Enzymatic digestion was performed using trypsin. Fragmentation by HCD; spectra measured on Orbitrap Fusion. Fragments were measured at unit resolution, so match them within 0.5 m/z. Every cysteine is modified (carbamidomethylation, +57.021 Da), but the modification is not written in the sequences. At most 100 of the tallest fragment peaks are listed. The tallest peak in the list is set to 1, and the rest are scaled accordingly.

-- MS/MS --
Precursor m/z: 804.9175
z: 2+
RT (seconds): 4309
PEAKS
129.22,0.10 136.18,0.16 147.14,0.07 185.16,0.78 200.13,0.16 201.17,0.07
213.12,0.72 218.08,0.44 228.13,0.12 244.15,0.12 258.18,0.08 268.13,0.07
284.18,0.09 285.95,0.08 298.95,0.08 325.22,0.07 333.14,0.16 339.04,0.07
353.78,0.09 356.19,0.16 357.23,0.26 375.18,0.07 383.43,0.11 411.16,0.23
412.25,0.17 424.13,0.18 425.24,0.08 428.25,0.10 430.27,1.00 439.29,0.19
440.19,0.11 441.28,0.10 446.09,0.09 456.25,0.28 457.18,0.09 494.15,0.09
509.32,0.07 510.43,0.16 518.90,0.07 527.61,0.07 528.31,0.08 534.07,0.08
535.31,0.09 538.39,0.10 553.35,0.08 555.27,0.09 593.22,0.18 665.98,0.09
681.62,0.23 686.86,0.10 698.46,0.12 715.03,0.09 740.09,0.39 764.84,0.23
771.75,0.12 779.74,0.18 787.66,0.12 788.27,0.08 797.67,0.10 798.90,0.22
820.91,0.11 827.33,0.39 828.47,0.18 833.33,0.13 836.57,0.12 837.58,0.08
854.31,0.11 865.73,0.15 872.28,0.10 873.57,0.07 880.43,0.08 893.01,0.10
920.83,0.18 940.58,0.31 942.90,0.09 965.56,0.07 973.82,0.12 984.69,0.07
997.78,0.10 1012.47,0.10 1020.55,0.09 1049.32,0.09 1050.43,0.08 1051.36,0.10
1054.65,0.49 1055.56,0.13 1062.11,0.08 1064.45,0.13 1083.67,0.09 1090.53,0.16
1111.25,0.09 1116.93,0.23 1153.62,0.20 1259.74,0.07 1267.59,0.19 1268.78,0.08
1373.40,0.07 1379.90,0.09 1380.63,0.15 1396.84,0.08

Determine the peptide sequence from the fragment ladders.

The precursor is at m/z 804.9175, its charge is 2+, and its neutral mass is 1607.820 Da.

Beginning at water plus a proton (19.018), read the y ions from the C-terminus:
y1 147.14: +128.12 = K/Q
y2 218.08: +70.94 = A
y3 333.14: +115.06 = D
y4 430.27: +97.13 = P
y5 593.22: +162.95 = Y
y7 827.33: +234.11 = a gap consistent with A + Y, or F + S, or H + P, or M(+15.99) + S
y8 940.58: +113.25 = L/I
y9 1054.65: +114.07 = N
y10 1153.62: +98.97 = V
y11 1267.59: +113.97 = N
Gap between the last y ion and the whole peptide (MH+): 341.24 = unidentified residues

For the b series, read from the N-terminus and start from a proton (1.007):
b2 213.12: +212.11 = a gap consistent with D + P, or L/I + V
b4 456.25: +243.13 = a gap consistent with D + K/Q, or E + N, or G + W, or R + S
b5 555.27: +99.02 = V

Joining the ladders at b 213.12 and y 1267.59: 129.13 = E

Combined: <212.11>ENVNL<234.11>YPDA(K/Q). These steps give only the mass of each gap. Each L may be isoleucine.

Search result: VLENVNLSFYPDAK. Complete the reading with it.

- VL: calculated 212.152, observed 212.11
- SF: calculated 234.100, observed 234.11
The peptide's calculated mass is 1607.820 Da.

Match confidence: firm, 99%
Peak identities:
* 136.18 = immonium Y
* 147.14 = y1
* 185.16 = a2
* 200.13 = y2-H2O
* 213.12 = b2
* 218.08 = y2
* 325.22 = b3-NH3
* 333.14 = y3
* 428.25 = a4
* 430.27 = y4
* 456.25 = b4
* 457.18 = b4 iso1
* 518.90 = y9-H2O++
* 527.61 = y9++
* 555.27 = b5
* 593.22 = y5
* 827.33 = y7
* 828.47 = y7 iso1
* 940.58 = y8
* 1054.65 = y9
* 1055.56 = y9 iso1
* 1153.62 = y10
* 1259.74 = b11-NH3
* 1267.59 = y11
* 1268.78 = y11 iso1